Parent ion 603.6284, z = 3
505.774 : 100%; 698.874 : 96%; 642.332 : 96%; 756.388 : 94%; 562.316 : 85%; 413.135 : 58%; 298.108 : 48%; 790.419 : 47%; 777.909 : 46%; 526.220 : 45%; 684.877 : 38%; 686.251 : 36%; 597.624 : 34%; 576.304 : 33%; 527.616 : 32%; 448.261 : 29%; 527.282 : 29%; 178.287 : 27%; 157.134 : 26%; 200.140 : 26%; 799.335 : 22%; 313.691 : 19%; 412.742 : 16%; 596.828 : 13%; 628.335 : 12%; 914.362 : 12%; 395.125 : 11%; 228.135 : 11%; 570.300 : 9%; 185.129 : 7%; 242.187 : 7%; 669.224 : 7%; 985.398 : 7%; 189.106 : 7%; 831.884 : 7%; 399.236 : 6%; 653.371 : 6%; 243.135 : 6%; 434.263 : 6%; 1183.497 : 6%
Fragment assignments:
298.108 → y2
413.135 → y3
526.220 → y4
686.251 → y5
799.335 → y6
914.362 → y7
985.398 → y8
1183.497 → y10
399.236 → b3
313.691 → b5^2
412.742 → b7^2
448.261 → b8^2
505.774 → b9^2
562.316 → b10^2
642.332 → b11^2
698.874 → b12^2
756.388 → b13^2
831.884 → b14^2
395.125 → y3-H2O
669.224 → y5-NH3
597.624 → precursor-H2O^3
243.135 → int. LE
What it could be:
1. RLEARPTADLC(+57.02)IDC(+47.98)K (confidence 0.90)
Elemental formula: C72H125N23O27S2; Share of listed intensity explained: 69%; Cleavages seen: 10 of 14; Protein match: RNA polymerase-binding transcription factor DksA (dksA, P0ABS3); Organism: Escherichia coli; Neutral mass: 1807.863 Da; Stretches of unproven order: R1-E3, A4-R5, P6-T7

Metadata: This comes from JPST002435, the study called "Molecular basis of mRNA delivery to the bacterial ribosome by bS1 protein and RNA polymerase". Organism of origin: Escherichia coli. Conditions of this sample: fraction: peptide SEC fraction 10. Proteins were digested with trypsin. Mass spectrometer Orbitrap Fusion Lumos, fragmentation HCD.